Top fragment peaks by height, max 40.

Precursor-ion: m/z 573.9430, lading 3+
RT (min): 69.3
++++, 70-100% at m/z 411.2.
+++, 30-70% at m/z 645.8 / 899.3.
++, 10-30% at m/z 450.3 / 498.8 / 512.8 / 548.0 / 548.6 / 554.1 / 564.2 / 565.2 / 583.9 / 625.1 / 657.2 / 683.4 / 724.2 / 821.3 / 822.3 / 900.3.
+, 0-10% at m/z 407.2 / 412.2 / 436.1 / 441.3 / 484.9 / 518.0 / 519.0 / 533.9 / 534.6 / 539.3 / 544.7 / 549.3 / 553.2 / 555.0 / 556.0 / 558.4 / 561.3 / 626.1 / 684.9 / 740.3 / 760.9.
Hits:
- DVHETLGFPVAFECR | 0.99
Modifications: none
Elemental formula: C77H114N20O23S
Theoretical neutral mass: 1718.8086 Da
Cleavages seen: 7 of 14
Neutral mass: 1718.807 Da
Assignments:
* 407.2 = y3
* 411.2 = y7 2+
* 441.3 = b8-H2O 2+
* 450.3 = b8 2+
* 484.9 = y8 2+
* 498.8 = b9 2+
* 539.3 = b10-H2O 2+
* 554.1 = y4
* 555.0 = y4 iso1
* 583.9 = b11 2+
* 625.1 = y5
* 626.1 = y5 iso1
* 657.2 = b12 2+
* 684.9 = y12 2+
* 724.2 = y6
* 821.3 = y7
* 822.3 = y7 iso1
* 899.3 = b8
* 900.3 = b8 iso1

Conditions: Cleavage enzyme: trypsin. The technique used to fragment the peptides was CID. Fragment masses are of low resolution, good to about 0.5 m/z.